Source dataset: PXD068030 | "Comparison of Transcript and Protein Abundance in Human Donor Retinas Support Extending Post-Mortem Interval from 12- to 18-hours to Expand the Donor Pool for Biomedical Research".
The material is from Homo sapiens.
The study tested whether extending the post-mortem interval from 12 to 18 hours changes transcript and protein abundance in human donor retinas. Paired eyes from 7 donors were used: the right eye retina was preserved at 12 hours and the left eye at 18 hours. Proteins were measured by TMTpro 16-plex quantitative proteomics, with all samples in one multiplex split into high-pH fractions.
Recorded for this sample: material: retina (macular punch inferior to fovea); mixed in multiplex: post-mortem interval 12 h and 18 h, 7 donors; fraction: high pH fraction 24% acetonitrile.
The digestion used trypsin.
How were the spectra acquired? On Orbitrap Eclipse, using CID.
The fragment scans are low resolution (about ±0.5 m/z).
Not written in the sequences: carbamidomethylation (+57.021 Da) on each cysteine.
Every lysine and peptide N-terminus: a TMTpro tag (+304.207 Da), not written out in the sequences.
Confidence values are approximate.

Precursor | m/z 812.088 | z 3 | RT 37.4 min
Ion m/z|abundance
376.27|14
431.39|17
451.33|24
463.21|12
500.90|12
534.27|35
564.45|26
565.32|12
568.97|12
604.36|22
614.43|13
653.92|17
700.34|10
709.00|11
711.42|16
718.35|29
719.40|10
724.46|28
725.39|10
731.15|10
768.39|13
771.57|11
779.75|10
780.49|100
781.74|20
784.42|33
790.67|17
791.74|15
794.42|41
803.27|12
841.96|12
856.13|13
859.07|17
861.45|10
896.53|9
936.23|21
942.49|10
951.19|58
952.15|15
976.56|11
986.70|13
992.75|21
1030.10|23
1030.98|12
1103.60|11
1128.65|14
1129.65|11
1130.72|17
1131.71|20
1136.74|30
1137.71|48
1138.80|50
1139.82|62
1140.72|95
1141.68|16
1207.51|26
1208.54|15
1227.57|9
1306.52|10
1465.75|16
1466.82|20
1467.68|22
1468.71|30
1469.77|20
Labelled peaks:
376.27,b(1)
431.39,y(4)^2
451.33,y(1)
463.21,b(2)
500.90,b(8)^2
534.27,b(3)
564.45,y(2)
565.32,y(2)+i
568.97,y(6)^2
604.36,y(7)^2
614.43,b(10)^2
653.92,y(8)^2
700.34,b(5)-18
718.35,b(5)
719.40,b(5)+i
724.46,y(3)
725.39,y(3)+i
856.13,b(14)^2
859.07,y(12)^2
861.45,y(4)
936.23,b(15)^2
951.19,y(14)^2
976.56,y(5)
986.70,y(15)^2
992.75,b(16)^2
1030.10,y(16)^2
1128.65,b(9)
1129.65,b(9)+i
1136.74,y(6)
1207.51,y(7)
1208.54,y(7)+i
1227.57,b(10)
1306.52,y(8)
Peptide: ASAPSPNAQVACDHCLK
Match confidence: confident
Could also be: none
Formula: C90[13C]14H170N26[15N]4O32S2
Monoisotopic mass: 2433.2390 Da
Explained intensity: 43%
Source protein: E3 ubiquitin/ISG15 ligase TRIM25 (TRIM25, Q14258)
Protein positions: 96-112
Measured neutral mass: 2433.242 Da
Stretches of unproven order: P4-S5, P6-A8